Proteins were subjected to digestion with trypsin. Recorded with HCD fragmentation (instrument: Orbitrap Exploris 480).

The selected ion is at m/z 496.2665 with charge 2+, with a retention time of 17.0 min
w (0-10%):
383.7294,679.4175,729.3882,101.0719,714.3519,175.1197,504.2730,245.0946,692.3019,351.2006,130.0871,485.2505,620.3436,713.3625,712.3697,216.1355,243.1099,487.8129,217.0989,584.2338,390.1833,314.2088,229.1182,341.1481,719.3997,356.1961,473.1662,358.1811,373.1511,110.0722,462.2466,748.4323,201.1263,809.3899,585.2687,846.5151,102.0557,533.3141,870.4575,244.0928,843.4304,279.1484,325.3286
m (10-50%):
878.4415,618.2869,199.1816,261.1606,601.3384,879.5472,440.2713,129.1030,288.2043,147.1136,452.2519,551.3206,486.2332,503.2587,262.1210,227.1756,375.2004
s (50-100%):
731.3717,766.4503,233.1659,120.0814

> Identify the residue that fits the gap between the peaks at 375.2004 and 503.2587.
Observed difference: 128.0583. Matching residue: glutamine (Q). Residue mass: 128.0586.

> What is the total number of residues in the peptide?
The peptide is 8 residues long.

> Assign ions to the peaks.
147.1136 y1 +K, 375.2004 y3 +NN, 503.2587 y4 +Q, 618.2869 y5 +D, 878.4415 y7 +FI, 261.1606 b2 +IF, 731.3717 b6, 129.1030 y1-H2O, 130.0871 y1-NH3, 485.2505 y4-H2O, 486.2332 y4-NH3, 713.3625 b6-H2O, 714.3519 b6-NH3, 233.1659 a2, 201.1263 ID-CO internal, 229.1182 ID internal, 243.1099 QN internal, 244.0928 DQ internal, 101.0719 immonium Q, 120.0814 immonium F

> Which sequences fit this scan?
1. IFIDQNNK - confident, 99%
Likely co-fragmented peptide: ILSKVTGFK/2 at m/z 496.81, with 227.1756 b2, 314.2088 b3, 452.2519 y4, 551.3206 y5, 679.4175 y6, 766.4503 y7, 846.5151 b8